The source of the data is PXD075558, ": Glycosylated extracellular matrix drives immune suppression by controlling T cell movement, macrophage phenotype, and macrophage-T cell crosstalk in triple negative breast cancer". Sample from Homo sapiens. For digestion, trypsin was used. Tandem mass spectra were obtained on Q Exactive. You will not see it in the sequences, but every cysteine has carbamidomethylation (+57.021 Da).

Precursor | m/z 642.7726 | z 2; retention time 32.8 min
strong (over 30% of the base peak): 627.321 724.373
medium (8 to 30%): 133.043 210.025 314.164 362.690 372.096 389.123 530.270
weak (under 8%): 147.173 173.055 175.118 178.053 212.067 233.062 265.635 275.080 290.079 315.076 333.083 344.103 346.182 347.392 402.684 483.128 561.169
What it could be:
  [Carbamyl]-ECNNPPPSGGGR (0.90)
Monoisotopic mass: 1283.5313 Da
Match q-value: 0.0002
Source protein: Complement component C7 (C7, P10643)
Protein positions: 522-533
Organism: Homo sapiens
Observed mass: 1283.531 Da
Fragment assignments:
724.373,y8
627.321,y7
362.690,y8++
530.270,y6
314.164,y7++
389.123,internal CNN
133.043,immonium C(cam)
173.055,b1
346.182,y4
561.169,b4
275.080,internal CN
315.076,b2-H2O
333.083,b2
265.635,y6++
175.118,y1